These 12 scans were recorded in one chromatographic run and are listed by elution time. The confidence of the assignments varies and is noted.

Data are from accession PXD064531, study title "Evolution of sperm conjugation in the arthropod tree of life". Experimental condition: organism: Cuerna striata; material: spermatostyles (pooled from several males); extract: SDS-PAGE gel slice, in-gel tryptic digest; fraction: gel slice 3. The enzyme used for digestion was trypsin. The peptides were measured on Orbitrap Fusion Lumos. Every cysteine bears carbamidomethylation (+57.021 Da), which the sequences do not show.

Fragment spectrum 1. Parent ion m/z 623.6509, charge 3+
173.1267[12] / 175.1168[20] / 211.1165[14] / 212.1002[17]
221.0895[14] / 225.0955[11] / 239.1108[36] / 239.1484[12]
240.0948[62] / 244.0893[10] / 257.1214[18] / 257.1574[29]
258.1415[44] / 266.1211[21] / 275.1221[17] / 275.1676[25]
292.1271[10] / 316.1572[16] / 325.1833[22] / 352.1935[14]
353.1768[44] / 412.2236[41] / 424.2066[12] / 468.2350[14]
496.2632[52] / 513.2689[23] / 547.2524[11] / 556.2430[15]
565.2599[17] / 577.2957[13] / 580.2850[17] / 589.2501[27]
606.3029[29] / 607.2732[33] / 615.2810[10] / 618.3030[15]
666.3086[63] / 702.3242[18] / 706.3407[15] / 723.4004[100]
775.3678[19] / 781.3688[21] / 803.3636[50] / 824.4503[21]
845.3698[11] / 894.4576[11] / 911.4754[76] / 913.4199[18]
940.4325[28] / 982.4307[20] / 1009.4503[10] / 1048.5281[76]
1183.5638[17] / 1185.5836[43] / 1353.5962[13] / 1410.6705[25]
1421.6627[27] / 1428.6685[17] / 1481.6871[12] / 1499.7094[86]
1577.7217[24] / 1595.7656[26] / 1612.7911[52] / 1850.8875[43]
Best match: QQLAQDHHSTPLTHQK
Reliability: 90%
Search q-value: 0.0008
Precursor neutral mass: 1867.931 Da
Peak assignments: 275.1676 (y2), 412.2236 (y3), 513.2689 (y4), 723.4004 (y6), 824.4503 (y7), 911.4754 (y8), 1048.5281 (y9), 1185.5836 (y10), 1428.6685 (y12), 1499.7094 (y13), 1612.7911 (y14), 257.1214 (b2), 257.1574 (y2-H2O), 258.1415 (y2-NH3), 894.4576 (y8-NH3), 1410.6705 (y12-H2O), 1481.6871 (y13-H2O), 1595.7656 (y14-NH3), 239.1108 (b2-H2O), 240.0948 (b2-NH3), 352.1935 (b3-H2O), 353.1768 (b3-NH3), 666.3086 (b6-H2O), 803.3636 (b7-H2O), 1577.7217 (b14-NH3), 225.0955 (HS internal), 244.0893 (QD internal), 266.1211 (HQ internal), 275.1221 (HH internal), 577.2957 (PLTHQ internal)

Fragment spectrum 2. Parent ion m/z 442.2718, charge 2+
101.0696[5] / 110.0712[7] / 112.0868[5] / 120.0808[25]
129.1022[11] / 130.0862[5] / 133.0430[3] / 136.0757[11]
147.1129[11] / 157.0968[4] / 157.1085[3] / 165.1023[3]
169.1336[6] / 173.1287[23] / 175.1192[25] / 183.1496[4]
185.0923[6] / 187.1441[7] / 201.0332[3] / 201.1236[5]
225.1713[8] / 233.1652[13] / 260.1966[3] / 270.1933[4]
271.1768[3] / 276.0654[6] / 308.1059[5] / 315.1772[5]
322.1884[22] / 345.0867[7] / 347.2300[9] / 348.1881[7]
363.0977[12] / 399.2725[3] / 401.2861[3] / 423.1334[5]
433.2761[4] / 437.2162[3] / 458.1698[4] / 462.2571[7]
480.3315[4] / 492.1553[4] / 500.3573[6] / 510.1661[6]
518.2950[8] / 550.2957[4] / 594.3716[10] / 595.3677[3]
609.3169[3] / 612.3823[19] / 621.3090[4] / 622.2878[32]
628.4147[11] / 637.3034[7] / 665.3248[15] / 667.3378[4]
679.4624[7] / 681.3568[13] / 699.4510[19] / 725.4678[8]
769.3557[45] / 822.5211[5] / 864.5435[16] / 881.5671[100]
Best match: SPAQVLIR
Reliability: 60%
Could also be: SPAQVLLR (30%)
Precursor neutral mass: 882.529 Da
Peak assignments, assuming the first: 175.1192 (y1), 401.2861 (y3), 500.3573 (y4), 628.4147 (y5), 699.4510 (y6), 185.0923 (b2), 157.1085 (y1-H2O), 270.1933 (y2-H2O), 271.1768 (y2-NH3), 157.0968 (a2), 101.0696 (imm Q), 112.0868 (imm R-NH3)

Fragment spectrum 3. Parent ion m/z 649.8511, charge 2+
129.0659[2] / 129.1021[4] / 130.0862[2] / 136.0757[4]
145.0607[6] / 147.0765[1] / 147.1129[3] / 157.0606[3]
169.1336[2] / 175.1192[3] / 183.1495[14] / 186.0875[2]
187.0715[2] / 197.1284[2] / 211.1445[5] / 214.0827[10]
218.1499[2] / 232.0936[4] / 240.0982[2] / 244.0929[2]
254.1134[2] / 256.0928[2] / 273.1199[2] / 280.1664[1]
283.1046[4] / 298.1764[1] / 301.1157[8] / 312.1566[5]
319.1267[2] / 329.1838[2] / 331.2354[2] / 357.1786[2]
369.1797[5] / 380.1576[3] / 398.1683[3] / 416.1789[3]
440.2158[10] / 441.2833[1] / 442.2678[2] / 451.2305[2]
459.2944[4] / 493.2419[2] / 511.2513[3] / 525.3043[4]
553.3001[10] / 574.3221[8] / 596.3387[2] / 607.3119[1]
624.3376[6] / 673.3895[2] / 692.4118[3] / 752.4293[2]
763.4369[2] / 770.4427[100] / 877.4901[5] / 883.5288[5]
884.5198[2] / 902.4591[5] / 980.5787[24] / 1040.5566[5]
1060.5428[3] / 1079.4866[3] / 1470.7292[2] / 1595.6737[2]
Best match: SGSSPIPVDQLAK
Reliability: 99%
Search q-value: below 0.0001
Precursor neutral mass: 1297.688 Da
Peak assignments: 147.1129 (y1), 218.1499 (y2), 331.2354 (y3), 459.2944 (y4), 574.3221 (y5), 673.3895 (y6), 770.4427 (y7), 883.5288 (y8), 442.2678 (y8++), 980.5787 (y9), 145.0607 (b2), 232.0936 (b3), 319.1267 (b4), 416.1789 (b5), 129.1021 (y1-H2O), 130.0862 (y1-NH3), 441.2833 (y4-H2O), 752.4293 (y7-H2O), 525.3043 (y10-H2O++), 214.0827 (b3-H2O), 301.1157 (b4-H2O), 398.1683 (b5-H2O), 511.2513 (b6-H2O), 169.1336 (PV-CO internal), 183.1495 (PI-CO internal), 197.1284 (PV internal), 211.1445 (PI internal), 244.0929 (DQ internal), 280.1664 (SPI-H2O internal), 298.1764 (SPI internal), 312.1566 (PVD internal), 357.1786 (DQL internal), 440.2158 (PVDQ internal), 553.3001 (PVDQL internal), 624.3376 (PVDQLA internal)

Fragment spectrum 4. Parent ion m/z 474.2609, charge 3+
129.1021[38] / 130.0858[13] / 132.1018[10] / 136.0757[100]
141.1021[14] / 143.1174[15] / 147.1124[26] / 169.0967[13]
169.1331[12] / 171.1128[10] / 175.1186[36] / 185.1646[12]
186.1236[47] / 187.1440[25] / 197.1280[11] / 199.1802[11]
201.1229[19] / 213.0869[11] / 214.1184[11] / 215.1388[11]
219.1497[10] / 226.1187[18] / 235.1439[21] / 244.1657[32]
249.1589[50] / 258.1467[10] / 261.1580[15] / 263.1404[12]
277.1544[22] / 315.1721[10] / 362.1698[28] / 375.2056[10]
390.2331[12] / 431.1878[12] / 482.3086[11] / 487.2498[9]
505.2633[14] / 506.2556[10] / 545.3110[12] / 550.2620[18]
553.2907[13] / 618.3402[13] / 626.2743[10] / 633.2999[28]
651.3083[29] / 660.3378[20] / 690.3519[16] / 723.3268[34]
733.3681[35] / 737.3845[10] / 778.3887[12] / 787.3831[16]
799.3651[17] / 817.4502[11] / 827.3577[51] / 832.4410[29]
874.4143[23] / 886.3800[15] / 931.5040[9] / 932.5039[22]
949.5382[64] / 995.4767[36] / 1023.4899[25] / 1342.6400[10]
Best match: NVLYVVDIDKDK
Reliability: 99%
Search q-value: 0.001
Precursor neutral mass: 1419.761 Da
Peak assignments: 147.1124 (y1), 390.2331 (y3), 505.2633 (y4), 618.3402 (y5), 733.3681 (y6), 832.4410 (y7), 931.5040 (y8), 214.1184 (b2), 129.1021 (y1-H2O), 130.0858 (y1-NH3), 487.2498 (y4-H2O), 186.1236 (a2), 136.0757 (imm Y)

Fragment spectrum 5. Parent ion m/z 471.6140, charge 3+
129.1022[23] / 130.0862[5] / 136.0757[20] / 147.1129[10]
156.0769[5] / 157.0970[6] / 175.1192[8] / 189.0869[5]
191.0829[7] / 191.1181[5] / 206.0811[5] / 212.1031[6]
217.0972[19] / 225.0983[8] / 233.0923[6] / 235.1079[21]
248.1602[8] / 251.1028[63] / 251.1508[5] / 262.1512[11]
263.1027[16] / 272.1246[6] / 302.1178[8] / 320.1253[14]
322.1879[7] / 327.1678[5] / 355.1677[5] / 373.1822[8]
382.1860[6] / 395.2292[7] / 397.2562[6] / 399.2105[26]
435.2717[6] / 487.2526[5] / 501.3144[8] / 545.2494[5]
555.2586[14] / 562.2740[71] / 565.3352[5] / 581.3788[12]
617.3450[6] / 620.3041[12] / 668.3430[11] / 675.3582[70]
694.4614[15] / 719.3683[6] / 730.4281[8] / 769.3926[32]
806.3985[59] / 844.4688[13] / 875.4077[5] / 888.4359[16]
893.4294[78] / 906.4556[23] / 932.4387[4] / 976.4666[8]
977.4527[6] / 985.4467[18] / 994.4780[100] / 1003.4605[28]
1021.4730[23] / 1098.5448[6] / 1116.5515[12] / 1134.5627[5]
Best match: KSFQEVLALHLK
Reliability: 90%
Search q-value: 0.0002
Precursor neutral mass: 1411.820 Da
Peak assignments: 147.1129 (y1), 397.2562 (y3), 581.3788 (y5), 694.4614 (y6), 620.3041 (b5), 719.3683 (b6), 129.1022 (y1-H2O), 130.0862 (y1-NH3)

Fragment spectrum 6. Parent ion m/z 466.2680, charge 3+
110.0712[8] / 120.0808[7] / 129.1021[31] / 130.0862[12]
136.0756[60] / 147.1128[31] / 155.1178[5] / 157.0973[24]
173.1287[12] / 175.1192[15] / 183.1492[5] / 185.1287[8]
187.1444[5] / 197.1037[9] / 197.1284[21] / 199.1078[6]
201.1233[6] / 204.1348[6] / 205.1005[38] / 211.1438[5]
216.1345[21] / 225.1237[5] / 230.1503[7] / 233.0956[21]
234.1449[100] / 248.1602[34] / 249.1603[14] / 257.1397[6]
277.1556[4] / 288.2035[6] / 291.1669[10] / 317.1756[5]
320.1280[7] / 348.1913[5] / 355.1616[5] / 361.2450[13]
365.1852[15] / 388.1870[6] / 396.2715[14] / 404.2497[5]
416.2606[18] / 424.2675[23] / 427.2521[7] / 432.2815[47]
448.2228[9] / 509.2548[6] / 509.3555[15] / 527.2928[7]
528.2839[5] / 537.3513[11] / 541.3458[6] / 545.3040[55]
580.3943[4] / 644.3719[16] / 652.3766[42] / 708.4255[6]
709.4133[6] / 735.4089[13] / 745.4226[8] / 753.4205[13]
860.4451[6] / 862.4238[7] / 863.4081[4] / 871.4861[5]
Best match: GRPLLDTVEQLR
Reliability: 99%
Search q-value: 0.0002
Precursor neutral mass: 1395.782 Da
Peak assignments: 175.1192 (y1), 288.2035 (y2), 416.2606 (y3), 545.3040 (y4), 644.3719 (y5), 745.4226 (y6), 860.4451 (y7), 424.2675 (b4), 537.3513 (b5), 652.3766 (b6), 753.4205 (b7), 527.2928 (y4-H2O), 528.2839 (y4-NH3), 197.1037 (b2-NH3), 735.4089 (b7-H2O), 396.2715 (a4), 509.3555 (a5)

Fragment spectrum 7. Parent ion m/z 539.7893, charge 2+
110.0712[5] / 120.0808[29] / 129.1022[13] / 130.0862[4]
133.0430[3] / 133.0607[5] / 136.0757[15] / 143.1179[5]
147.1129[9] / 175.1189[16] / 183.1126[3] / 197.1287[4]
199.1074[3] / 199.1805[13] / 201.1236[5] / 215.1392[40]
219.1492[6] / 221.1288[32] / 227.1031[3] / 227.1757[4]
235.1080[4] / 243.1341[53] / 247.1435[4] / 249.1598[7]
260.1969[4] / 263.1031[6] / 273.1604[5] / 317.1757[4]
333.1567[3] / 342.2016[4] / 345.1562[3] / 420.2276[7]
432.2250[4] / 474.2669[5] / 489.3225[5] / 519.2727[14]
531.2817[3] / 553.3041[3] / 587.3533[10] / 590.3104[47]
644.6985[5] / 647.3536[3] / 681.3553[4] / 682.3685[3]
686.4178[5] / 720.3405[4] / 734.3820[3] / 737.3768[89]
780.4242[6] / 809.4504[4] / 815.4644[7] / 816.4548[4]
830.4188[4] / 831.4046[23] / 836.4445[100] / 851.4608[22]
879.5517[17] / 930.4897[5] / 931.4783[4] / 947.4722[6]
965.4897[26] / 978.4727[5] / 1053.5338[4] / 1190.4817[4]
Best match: LEVFANVMR
Reliability: 99%
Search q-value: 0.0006
Precursor neutral mass: 1077.564 Da
Peak assignments: 175.1189 (y1), 519.2727 (y4), 590.3104 (y5), 737.3768 (y6), 836.4445 (y7), 965.4897 (y8), 243.1341 (b2), 342.2016 (b3), 947.4722 (y8-H2O), 215.1392 (a2), 531.2817 (prec-NH3++), 219.1492 (VF-CO internal), 247.1435 (VF internal), 333.1567 (FAN internal), 432.2250 (VFAN internal), 120.0808 (imm F)

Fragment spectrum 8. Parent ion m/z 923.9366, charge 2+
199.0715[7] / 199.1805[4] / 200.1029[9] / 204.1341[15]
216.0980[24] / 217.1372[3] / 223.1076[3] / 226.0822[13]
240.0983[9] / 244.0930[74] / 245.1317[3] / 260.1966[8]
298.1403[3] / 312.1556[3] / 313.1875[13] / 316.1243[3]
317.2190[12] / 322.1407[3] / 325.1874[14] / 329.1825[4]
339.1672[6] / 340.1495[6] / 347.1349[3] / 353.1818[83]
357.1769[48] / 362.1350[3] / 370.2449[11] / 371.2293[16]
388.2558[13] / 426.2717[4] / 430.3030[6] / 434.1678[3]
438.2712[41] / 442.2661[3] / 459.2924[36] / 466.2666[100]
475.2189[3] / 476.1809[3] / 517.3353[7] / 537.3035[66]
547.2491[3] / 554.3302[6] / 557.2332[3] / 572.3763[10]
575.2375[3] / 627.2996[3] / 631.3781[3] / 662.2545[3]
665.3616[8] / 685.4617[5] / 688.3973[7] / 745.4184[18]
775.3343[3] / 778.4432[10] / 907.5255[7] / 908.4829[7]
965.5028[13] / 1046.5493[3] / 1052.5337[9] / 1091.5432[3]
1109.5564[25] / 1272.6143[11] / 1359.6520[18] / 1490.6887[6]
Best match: NEIMSYGSGYGGNSLLGK
Reliability: 99%
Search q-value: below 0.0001
Precursor neutral mass: 1845.859 Da
Peak assignments: 204.1341 (y2), 317.2190 (y3), 430.3030 (y4), 517.3353 (y5), 631.3781 (y6), 688.3973 (y7), 745.4184 (y8), 908.4829 (y9), 965.5028 (y10), 1052.5337 (y11), 1109.5564 (y12), 1272.6143 (y13), 1359.6520 (y14), 1490.6887 (y15), 244.0930 (b2), 357.1769 (b3), 1091.5432 (y12-H2O), 226.0822 (b2-H2O), 339.1672 (b3-H2O), 340.1495 (b3-NH3), 557.2332 (b5-H2O), 216.0980 (a2), 329.1825 (a3), 316.1243 (GGNS internal), 371.2293 (SLLG internal)

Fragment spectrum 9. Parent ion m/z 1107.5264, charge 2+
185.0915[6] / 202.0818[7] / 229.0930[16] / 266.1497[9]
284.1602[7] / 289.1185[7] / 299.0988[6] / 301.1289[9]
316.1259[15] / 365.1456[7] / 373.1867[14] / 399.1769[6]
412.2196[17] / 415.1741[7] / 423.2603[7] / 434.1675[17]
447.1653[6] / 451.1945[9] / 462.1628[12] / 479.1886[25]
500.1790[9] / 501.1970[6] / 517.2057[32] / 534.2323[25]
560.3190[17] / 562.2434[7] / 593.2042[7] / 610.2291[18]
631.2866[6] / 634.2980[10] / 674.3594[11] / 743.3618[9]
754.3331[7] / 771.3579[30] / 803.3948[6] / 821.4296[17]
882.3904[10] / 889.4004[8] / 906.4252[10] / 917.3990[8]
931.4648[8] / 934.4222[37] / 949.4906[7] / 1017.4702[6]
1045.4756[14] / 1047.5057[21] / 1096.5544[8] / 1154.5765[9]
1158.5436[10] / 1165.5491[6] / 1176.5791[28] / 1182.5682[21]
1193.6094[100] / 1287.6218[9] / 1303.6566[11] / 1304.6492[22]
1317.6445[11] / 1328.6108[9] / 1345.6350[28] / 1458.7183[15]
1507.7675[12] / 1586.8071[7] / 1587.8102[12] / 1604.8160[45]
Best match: YSNNMPSVQPFQFNHYIK
Reliability: 99%
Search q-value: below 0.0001
Precursor neutral mass: 2213.038 Da
Peak assignments: 423.2603 (y3), 560.3190 (y4), 674.3594 (y5), 821.4296 (y6), 949.4906 (y7), 1096.5544 (y8), 1193.6094 (y9), 1507.7675 (y12), 1604.8160 (y13), 365.1456 (b3), 479.1886 (b4), 610.2291 (b5), 1176.5791 (y9-NH3), 1304.6492 (y10-NH3), 1586.8071 (y13-H2O), 462.1628 (b4-NH3), 593.2042 (b5-NH3), 451.1945 (a4), 185.0915 (PS internal), 202.0818 (SN internal), 229.0930 (NN internal), 266.1497 (PSV-H2O internal), 284.1602 (PSV internal), 301.1289 (HY internal), 316.1259 (SNN internal), 373.1867 (QPF internal), 399.1769 (FNH internal), 412.2196 (PSVQ internal), 415.1741 (NHY internal), 447.1653 (SNNM internal), 562.2434 (FNHY internal), 634.2980 (PFQFN internal), 771.3579 (PFQFNH internal), 1587.8102 (y13-H2O 13C)

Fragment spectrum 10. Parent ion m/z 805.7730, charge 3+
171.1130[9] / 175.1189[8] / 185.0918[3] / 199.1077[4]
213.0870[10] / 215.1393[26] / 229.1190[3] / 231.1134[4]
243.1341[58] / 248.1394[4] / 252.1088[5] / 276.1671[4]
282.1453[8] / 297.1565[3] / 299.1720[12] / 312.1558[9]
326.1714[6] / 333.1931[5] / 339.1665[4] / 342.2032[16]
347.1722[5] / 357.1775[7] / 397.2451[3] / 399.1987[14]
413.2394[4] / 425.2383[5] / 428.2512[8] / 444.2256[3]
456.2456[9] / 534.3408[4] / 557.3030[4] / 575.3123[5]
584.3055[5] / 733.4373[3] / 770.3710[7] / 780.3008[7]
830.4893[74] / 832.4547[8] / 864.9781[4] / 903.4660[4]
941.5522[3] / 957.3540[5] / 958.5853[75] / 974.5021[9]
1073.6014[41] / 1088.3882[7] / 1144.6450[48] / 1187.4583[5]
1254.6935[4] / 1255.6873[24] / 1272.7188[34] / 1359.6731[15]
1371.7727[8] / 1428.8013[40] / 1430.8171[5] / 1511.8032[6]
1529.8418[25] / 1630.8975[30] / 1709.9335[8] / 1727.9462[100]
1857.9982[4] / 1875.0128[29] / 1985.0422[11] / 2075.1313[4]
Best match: LEVAQFPTTGVQADKPAQFLVR
Reliability: 99%
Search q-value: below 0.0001
Precursor neutral mass: 2414.297 Da
Peak assignments: 175.1189 (y1), 534.3408 (y4), 733.4373 (y6), 830.4893 (y7), 958.5853 (y8), 1073.6014 (y9), 1144.6450 (y10), 1272.7188 (y11), 1371.7727 (y12), 1428.8013 (y13), 1529.8418 (y14), 1630.8975 (y15), 1727.9462 (y16), 1875.0128 (y17), 243.1341 (b2), 342.2032 (b3), 413.2394 (b4), 941.5522 (y8-NH3), 1254.6935 (y11-H2O), 1255.6873 (y11-NH3), 1709.9335 (y16-H2O), 1857.9982 (y17-NH3), 215.1393 (a2), 171.1130 (VA internal), 199.1077 (PT internal), 229.1190 (EV internal), 297.1565 (PAQ internal), 299.1720 (VAQ internal), 347.1722 (AQF internal), 357.1775 (PTTG internal), 444.2256 (AQFP internal), 456.2456 (PTTGV internal), 584.3055 (PTTGVQ internal)

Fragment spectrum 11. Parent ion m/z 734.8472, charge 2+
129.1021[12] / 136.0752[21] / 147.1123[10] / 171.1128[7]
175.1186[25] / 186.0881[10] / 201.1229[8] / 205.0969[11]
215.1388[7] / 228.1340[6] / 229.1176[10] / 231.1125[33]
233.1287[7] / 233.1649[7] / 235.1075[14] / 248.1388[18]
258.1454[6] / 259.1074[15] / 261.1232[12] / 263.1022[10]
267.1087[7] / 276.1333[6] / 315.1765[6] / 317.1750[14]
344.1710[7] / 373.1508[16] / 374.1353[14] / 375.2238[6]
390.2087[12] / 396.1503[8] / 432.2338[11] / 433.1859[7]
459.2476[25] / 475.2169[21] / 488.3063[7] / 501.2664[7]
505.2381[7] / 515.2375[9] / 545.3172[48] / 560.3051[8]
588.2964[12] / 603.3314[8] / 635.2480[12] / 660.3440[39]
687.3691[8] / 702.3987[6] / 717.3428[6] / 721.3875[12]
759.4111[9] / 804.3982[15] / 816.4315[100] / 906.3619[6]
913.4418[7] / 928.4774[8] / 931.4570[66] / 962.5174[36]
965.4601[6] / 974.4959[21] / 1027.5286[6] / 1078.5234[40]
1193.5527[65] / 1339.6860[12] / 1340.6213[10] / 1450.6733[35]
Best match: QFDFDGVDLAWR
Reliability: 99%
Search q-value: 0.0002
Precursor neutral mass: 1467.680 Da
Peak assignments: 175.1186 (y1), 432.2338 (y3), 545.3172 (y4), 660.3440 (y5), 759.4111 (y6), 816.4315 (y7), 931.4570 (y8), 1078.5234 (y9), 1193.5527 (y10), 1340.6213 (y11), 276.1333 (b2), 344.1710 (y2-NH3), 913.4418 (y8-H2O), 259.1074 (b2-NH3), 373.1508 (b3-H2O), 374.1353 (b3-NH3), 635.2480 (b5-H2O), 906.3619 (b8-H2O), 248.1388 (a2), 201.1229 (DL-CO internal), 229.1176 (DL internal), 235.1075 (FD-CO internal), 263.1022 (FD internal)

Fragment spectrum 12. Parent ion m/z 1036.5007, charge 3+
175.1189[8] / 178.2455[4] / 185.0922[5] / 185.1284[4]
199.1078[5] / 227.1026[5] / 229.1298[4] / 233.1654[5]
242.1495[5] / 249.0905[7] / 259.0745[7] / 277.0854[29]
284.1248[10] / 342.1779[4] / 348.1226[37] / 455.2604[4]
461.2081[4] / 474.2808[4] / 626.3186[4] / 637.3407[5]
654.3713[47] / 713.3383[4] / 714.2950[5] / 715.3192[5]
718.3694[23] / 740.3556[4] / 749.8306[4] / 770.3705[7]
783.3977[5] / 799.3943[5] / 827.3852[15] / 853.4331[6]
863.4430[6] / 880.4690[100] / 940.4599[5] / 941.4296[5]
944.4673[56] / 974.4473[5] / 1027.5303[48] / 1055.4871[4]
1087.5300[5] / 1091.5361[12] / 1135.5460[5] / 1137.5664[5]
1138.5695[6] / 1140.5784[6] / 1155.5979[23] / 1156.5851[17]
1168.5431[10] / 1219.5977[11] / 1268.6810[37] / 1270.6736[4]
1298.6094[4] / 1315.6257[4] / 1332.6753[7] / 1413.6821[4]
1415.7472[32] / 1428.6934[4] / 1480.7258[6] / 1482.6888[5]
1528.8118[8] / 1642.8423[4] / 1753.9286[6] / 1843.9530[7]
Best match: M[Oxidation]EAINNLGFGHSNNLFLQFPEPM[Oxidation]WLR
Reliability: 90%
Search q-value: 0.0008
Precursor neutral mass: 3106.480 Da
Peak assignments: 175.1189 (y1), 474.2808 (y3), 718.3694 (y5), 944.4673 (y7), 1091.5361 (y8), 1219.5977 (y9), 1332.6753 (y10), 1480.7258 (y25++), 277.0854 (b2), 348.1226 (b3), 461.2081 (b4), 229.1298 (y3-NH3++), 654.3713 (y5-CH4SO), 880.4690 (y7-CH4SO), 1027.5303 (y8-CH4SO), 1155.5979 (y9-CH4SO), 1268.6810 (y10-CH4SO), 1415.7472 (y11-CH4SO), 1843.9530 (y15-CH4SO), 259.0745 (b2-H2O), 284.1248 (b3-CH4SO), 749.8306 (b14-NH3++), 249.0905 (a2), 342.1779 (INN internal), 455.2604 (INNL internal)